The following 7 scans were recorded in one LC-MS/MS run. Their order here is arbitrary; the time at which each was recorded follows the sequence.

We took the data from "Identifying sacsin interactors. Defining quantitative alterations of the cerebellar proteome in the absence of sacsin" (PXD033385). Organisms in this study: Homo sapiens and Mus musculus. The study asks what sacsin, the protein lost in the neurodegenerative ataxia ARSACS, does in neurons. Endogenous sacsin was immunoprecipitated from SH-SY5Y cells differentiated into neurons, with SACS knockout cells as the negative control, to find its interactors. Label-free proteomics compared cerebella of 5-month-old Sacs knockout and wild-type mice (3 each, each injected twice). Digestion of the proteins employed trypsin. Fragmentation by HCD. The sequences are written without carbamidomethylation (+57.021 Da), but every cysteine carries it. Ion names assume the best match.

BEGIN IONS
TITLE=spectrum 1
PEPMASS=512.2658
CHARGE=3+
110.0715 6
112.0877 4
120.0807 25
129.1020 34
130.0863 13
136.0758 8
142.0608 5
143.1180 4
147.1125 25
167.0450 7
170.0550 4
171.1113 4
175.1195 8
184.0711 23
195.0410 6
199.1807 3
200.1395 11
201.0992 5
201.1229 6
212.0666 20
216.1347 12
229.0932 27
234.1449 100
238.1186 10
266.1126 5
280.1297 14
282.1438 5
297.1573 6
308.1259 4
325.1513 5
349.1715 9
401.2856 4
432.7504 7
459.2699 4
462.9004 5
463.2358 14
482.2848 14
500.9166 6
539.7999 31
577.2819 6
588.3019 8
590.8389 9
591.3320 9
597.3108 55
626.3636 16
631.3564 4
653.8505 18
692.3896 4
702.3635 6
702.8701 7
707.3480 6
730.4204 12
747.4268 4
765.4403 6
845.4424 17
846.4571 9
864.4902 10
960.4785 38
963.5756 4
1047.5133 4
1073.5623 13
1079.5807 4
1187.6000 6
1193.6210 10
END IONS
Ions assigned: 112.0877 is imm. R-NH3; 120.0807 is imm. F; 129.1020 is y_1-H2O; 130.0863 is y_1-NH3; 147.1125 is y_1; 201.0992 is a_2; 212.0666 is b_2-NH3; 216.1347 is y_2-H2O; 229.0932 is b_2; 234.1449 is y_2; 325.1513 is b_3-NH3; 349.1715 is y_3; 432.7504 is y_7²⁺; 482.2848 is y_8²⁺; 539.7999 is y_9²⁺; 588.3019 is y_10-H2O²⁺; 597.3108 is y_10²⁺; 653.8505 is y_11²⁺; 702.3635 is y_12-NH3²⁺; 702.8701 is y_12-NH3²⁺ iso1; 864.4902 is y_7; 963.5756 is y_8; 1193.6210 is y_10
Candidate sequences:
  NNIDDVVRFLDSK [high, 99%]
RT (min): 66.3

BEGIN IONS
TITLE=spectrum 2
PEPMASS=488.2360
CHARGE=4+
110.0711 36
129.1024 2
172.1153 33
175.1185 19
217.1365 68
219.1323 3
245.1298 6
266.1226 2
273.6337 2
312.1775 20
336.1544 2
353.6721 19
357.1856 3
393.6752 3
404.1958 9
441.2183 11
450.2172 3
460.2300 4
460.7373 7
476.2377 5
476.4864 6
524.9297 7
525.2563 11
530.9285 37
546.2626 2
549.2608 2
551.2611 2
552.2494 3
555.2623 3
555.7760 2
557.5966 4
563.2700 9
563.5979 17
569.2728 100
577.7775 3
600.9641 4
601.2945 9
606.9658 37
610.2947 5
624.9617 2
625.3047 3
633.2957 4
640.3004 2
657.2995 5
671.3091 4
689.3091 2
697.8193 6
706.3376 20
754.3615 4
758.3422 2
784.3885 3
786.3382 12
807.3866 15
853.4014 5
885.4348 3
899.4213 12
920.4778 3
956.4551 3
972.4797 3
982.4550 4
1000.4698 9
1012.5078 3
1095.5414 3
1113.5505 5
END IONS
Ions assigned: 110.0711 is imm. H; 175.1185 is y_1; 217.1365 is a_2; 245.1298 is b_2; 266.1226 is int. HQ; 312.1775 is y_2; 353.6721 is y_5²⁺; 404.1958 is y_6²⁺; 441.2183 is y_3; 460.7373 is y_7²⁺; 525.2563 is y_8²⁺; 530.9285 is y_12³⁺; 552.2494 is y_4-NH3; 563.2700 is b_9-H2O²⁺; 569.2728 is y_4; 606.9658 is y_14³⁺; 689.3091 is y_5-NH3; 706.3376 is y_5; 807.3866 is y_6; 853.4014 is y_13²⁺
Candidate sequences:
  MIDERQQELTHQEHR [high, 99%]
RT (min): 17.5

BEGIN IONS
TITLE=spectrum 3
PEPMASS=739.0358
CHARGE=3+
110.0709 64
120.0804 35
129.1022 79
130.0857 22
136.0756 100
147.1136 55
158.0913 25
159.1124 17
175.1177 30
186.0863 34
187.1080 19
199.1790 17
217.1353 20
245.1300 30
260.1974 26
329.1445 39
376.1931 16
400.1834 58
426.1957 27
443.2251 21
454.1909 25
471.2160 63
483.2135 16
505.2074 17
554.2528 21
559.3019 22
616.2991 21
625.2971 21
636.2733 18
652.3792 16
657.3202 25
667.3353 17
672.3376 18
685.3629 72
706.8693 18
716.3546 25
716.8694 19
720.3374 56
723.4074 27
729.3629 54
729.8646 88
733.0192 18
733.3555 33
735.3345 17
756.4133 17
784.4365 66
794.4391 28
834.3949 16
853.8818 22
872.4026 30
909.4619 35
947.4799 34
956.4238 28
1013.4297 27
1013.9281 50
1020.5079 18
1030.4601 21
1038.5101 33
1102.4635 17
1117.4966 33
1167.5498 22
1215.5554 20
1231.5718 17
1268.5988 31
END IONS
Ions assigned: 129.1022 is y_1-H2O; 130.0857 is y_1-NH3; 136.0756 is imm. Y; 147.1136 is y_1; 652.3792 is y_5; 667.3353 is b_7-H2O; 685.3629 is b_7; 716.3546 is y_12²⁺; 723.4074 is y_6; 733.0192 is p-H2O³⁺; 733.3555 is p-NH3³⁺; 784.4365 is b_8; 794.4391 is y_7; 909.4619 is y_8; 947.4799 is b_9; 1020.5079 is y_9-H2O; 1038.5101 is y_9; 1167.5498 is y_10; 1268.5988 is y_11
Candidate sequences:
  RGAISAEVYTEEDAASYVRK [high, 99%]
RT (min): 38.0

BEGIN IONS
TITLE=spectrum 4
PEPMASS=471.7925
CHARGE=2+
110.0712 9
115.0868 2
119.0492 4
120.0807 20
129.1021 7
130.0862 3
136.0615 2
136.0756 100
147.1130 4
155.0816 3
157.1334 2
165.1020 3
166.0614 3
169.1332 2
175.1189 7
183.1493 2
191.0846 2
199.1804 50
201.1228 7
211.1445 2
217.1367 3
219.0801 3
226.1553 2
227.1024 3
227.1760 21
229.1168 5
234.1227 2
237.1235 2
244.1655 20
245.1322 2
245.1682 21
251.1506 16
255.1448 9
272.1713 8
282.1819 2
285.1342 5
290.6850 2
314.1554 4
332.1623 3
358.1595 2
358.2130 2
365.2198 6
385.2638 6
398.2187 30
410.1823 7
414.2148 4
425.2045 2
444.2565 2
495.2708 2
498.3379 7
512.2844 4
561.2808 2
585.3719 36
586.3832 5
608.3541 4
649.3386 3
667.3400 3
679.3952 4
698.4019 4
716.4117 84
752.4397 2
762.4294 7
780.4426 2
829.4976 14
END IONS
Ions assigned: 175.1189 is y_1; 199.1804 is a_2; 227.1760 is b_2; 255.1448 is y_2-NH3; 272.1713 is y_2; 314.1554 is int. LMS-H2O; 332.1623 is int. LMS; 358.2130 is b_3; 498.3379 is y_4; 585.3719 is y_5; 698.4019 is y_6-H2O; 716.4117 is y_6; 829.4976 is y_7
Candidate sequences:
  LLMSLLPR [high, 99%]
RT (min): 60.5

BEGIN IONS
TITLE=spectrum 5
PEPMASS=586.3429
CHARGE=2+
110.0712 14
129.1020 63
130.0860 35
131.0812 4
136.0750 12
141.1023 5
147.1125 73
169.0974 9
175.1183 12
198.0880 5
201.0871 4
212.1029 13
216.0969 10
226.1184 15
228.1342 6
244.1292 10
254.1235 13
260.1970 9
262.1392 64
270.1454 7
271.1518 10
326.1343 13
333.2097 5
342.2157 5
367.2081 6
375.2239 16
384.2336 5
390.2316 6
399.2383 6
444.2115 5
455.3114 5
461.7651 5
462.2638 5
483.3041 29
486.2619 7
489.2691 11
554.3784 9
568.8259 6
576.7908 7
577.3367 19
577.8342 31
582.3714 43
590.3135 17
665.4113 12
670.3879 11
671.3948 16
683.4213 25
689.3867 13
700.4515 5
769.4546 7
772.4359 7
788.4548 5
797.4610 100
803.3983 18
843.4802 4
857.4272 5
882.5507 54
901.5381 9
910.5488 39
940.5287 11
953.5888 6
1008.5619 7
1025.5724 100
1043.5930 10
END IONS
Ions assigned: 129.1020 is y_1-H2O; 130.0860 is y_1-NH3; 147.1125 is y_1; 198.0880 is int. TN-H2O; 216.0969 is int. TN; 228.1342 is int. NL; 244.1292 is y_2-H2O; 254.1235 is b_2-NH3; 262.1392 is y_2; 271.1518 is b_2; 333.2097 is b_6-H2O²⁺; 342.2157 is b_6²⁺; 367.2081 is b_3-NH3; 375.2239 is y_3; 384.2336 is b_3; 390.2316 is b_7-H2O²⁺; 399.2383 is b_7²⁺; 444.2115 is int. TNLD; 455.3114 is a_4; 483.3041 is b_4; 489.2691 is y_4; 554.3784 is a_5; 577.3367 is p-H2O²⁺; 577.8342 is p-NH3²⁺; 582.3714 is b_5; 590.3135 is y_5; 665.4113 is b_6-H2O; 683.4213 is b_6; 689.3867 is y_6; 788.4548 is y_7; 797.4610 is b_7; 882.5507 is a_8; 901.5381 is y_8; 910.5488 is b_8; 1008.5619 is b_9-NH3; 1025.5724 is b_9
Candidate sequences:
  NRLVVTNLDK [high, 99%]
RT (min): 24.3

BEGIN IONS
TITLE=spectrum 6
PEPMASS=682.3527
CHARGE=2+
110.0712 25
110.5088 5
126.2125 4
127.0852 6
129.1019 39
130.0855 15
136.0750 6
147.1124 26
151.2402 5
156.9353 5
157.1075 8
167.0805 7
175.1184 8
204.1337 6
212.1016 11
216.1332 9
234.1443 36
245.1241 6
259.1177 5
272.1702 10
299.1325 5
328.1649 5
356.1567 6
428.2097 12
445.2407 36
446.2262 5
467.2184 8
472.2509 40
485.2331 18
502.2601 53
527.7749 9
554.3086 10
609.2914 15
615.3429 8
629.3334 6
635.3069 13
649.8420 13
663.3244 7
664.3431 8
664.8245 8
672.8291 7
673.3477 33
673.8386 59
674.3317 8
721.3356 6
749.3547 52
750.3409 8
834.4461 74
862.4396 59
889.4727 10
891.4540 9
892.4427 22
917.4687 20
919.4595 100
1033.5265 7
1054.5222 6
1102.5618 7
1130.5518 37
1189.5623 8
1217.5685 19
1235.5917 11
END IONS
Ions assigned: 129.1019 is y_1-H2O; 130.0855 is y_1-NH3; 136.0750 is imm. Y; 147.1124 is y_1; 212.1016 is int. PN; 216.1332 is y_2-H2O; 234.1443 is y_2; 299.1325 is int. PNS; 356.1567 is int. GPNS; 428.2097 is y_4-NH3; 445.2407 is y_4; 472.2509 is b_4; 485.2331 is y_5-NH3; 502.2601 is y_5; 609.2914 is b_11²⁺; 615.3429 is y_6; 635.3069 is b_5; 673.3477 is p-H2O²⁺; 673.8386 is p-NH3²⁺; 749.3547 is b_6; 834.4461 is a_7; 862.4396 is b_7; 892.4427 is y_8; 919.4595 is b_8; 1102.5618 is a_10; 1130.5518 is b_10
Candidate sequences:
  RLSDYNIGPNSK [high, 99%]
RT (min): 24.2

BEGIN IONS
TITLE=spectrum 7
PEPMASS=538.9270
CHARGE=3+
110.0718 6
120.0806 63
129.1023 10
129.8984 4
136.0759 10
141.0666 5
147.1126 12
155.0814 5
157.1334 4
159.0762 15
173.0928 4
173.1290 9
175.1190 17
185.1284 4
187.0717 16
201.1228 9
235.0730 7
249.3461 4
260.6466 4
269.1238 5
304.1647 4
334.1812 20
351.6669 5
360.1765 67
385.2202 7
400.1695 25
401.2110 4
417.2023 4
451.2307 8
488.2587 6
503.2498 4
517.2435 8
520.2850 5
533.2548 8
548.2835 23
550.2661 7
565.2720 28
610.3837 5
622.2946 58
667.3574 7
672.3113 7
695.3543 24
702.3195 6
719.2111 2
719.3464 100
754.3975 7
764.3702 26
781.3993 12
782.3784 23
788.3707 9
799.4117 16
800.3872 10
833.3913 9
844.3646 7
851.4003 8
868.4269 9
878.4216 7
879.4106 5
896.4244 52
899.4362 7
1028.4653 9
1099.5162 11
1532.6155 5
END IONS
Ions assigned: 120.0806 is imm. F; 136.0759 is imm. Y; 155.0814 is int. PG; 175.1190 is y_1; 269.1238 is int. NPG; 304.1647 is y_2; 351.6669 is y_6-NH3²⁺; 360.1765 is y_6²⁺; 385.2202 is b_3; 417.2023 is y_7²⁺; 451.2307 is y_3; 517.2435 is b_9-NH3²⁺; 520.2850 is a_4; 533.2548 is p-NH3³⁺; 548.2835 is b_4; 565.2720 is y_4; 622.2946 is y_5; 667.3574 is a_5; 695.3543 is b_5; 702.3195 is y_6-NH3; 719.3464 is y_6; 764.3702 is b_6-H2O; 782.3784 is b_6; 833.3913 is y_7; 868.4269 is a_7; 878.4216 is b_7-H2O; 879.4106 is b_7-NH3; 896.4244 is b_7
Candidate sequences:
  LRDYFSNPGNFER [high, 99%]
RT (min): 41.4